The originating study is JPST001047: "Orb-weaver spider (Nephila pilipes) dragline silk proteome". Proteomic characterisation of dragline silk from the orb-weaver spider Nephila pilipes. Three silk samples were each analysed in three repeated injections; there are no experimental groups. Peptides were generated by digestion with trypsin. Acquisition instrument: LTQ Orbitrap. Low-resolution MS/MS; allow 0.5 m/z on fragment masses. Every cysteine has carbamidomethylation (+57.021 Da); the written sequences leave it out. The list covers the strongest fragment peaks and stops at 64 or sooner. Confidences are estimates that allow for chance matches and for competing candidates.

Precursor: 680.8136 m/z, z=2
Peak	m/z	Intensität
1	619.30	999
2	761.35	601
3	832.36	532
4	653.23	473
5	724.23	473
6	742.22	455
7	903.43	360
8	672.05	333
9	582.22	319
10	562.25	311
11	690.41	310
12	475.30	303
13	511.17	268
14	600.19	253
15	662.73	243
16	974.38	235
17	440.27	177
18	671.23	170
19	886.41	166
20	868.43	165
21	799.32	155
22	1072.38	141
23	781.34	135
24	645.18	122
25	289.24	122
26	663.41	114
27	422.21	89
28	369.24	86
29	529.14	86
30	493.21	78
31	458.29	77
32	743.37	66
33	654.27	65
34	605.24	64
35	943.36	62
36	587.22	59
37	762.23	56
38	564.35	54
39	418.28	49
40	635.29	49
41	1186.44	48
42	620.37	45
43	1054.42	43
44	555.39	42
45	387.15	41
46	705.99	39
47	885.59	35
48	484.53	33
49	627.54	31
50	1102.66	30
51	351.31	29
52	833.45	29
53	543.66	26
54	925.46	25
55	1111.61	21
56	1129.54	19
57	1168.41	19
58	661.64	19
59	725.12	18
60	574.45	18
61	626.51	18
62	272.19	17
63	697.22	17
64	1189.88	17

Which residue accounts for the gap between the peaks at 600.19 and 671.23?
The gap is 71.04, which matches alanine (A), residue mass 71.04.

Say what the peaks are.
289.24 y3; 369.24 b6-H2O; 387.15 b6; 418.28 y4; 440.27 b7-H2O; 475.30 y5; 511.17 b8-H2O; 529.14 b8; 562.25 y6; 582.22 b9-H2O; 600.19 b9; 619.30 y7; 620.37 y7 iso1; 653.23 b10-H2O; 654.27 b10-H2O iso1; 671.23 b10; 672.05 parent-H2O 2+; 690.41 y8; 724.23 b11-H2O; 725.12 b11-H2O iso1; 742.22 b11; 761.35 y9; 762.23 y9 iso1; 781.34 b12-H2O; 799.32 b12; 832.36 y10; 833.45 y10 iso1; 868.43 b13-H2O; 885.59 y11-H2O; 886.41 b13; 903.43 y11; 925.46 b14-H2O; 943.36 b14; 974.38 y12; 1054.42 b15-H2O; 1072.38 b15; 1102.66 y14; 1111.61 b16-H2O; 1129.54 b16; 1168.41 b17-H2O; 1186.44 b17

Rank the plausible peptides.
- GGGSGAAAAAAGSGEGGR [0.99]